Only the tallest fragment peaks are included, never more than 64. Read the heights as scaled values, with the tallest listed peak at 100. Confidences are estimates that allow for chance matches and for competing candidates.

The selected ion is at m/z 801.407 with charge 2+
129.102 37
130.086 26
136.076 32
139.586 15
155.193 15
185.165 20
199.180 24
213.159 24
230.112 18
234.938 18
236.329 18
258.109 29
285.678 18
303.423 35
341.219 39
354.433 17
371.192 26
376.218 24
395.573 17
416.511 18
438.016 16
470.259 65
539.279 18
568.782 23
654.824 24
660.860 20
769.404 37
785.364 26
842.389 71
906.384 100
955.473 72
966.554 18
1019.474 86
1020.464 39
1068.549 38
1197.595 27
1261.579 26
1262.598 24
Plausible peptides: {"VLQEILGGHFGEM[Oxidation]R": 0.90}
Mods: oxidation on M13
Formula: C70H112N20O21S
Backbone bonds with an ion: 5 of 13
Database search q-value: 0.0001
Protein: CotJC protein (BATR1942_10415, A0ABM5LYM1)
Position in protein: 24-37
Peak annotations: 906.384 y8, 1019.474 y9, 1261.579 y11, 213.159 b2, 341.219 b3, 470.259 b4, 785.364 y7-CH4SO, 842.389 y8-CH4SO, 955.473 y9-CH4SO, 1068.549 y10-CH4SO, 1197.595 y11-CH4SO, 539.279 b10-NH3++, 185.165 a2, 769.404 precursor-CH4SO++, 371.192 int. LQE

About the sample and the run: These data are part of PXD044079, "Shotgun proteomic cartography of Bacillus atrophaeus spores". The biological source of the sample is Bacillus atrophaeus ATCC 9372. Experimental condition: strain: ATCC 9372; material: spores; extract: SDS-PAGE single band, trypsin digest. The protease here was trypsin. Source instrument: Q Exactive HF.